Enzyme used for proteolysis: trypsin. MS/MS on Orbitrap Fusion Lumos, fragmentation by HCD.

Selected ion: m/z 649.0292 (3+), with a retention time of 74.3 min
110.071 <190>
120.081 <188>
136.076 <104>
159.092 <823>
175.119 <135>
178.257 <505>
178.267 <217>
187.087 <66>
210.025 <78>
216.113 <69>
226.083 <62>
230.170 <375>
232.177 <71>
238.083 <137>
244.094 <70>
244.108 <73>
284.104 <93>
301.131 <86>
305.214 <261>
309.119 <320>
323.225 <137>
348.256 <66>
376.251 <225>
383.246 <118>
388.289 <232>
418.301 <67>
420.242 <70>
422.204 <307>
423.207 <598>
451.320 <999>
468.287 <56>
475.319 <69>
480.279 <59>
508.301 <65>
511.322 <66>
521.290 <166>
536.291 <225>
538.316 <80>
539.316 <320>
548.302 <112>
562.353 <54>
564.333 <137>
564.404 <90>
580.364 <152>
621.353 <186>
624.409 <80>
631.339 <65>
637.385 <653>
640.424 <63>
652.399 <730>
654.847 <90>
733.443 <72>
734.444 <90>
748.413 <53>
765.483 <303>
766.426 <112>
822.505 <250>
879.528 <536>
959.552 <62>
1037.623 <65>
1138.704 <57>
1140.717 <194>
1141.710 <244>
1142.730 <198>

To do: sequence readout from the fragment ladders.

Precursor at m/z 649.0292 and 3+, hence neutral mass 1944.066 Da.

y series, reading in from the C-terminus, initial value water plus a proton (19.018):
y1 451.320: +432.302 = K(+304.21)
y2 580.364: +129.044 = E
y3 637.385: +57.021 = G
y4 766.426: +129.041 = E
From the final y ion to the whole peptide (MH+): 1178.65 = a stretch that the mass alone does not identify

The b series is read from the N-terminus and starts from a proton (1.007):
b1 376.251: +375.244 = A with the terminal +304.21
b2 539.316: +163.065 = Y
b3 652.399: +113.083 = L/I
b4 765.483: +113.084 = L/I
b5 822.505: +57.022 = G
b6 879.528: +57.023 = G

From b 879.528, y 766.426 and the neutral mass: 300.13 = a gap that may be H + Y, or N + W (this step gives no order)

So far the sequence reads (+304.21)-AYLLGG<300.13>EGEK(+304.21), with masses in place of the unread parts. L = Leu or Ile.

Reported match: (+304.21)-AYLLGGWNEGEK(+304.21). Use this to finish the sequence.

WN accounts for the 300.13 gap (calc. 300.122).
The whole peptide comes to 1944.060 Da, against 1944.066 measured.

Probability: 99%
Fragment ions: 136.076: immonium Y, 159.092: immonium W, 216.113: GW-CO internal, 226.083: NE-H2O internal, 244.094: NE internal, 244.108: GW internal, 301.131: WN internal, 305.214: intact tag, 348.256: a1, 376.251: b1, 451.320: y1, 511.322: a2, 539.316: b2, 562.353: y2-H2O, 580.364: y2, 624.409: a3, 637.385: y3, 652.399: b3, 748.413: y4-H2O, 765.483: b4, 766.426: y4, 822.505: b5, 879.528: b6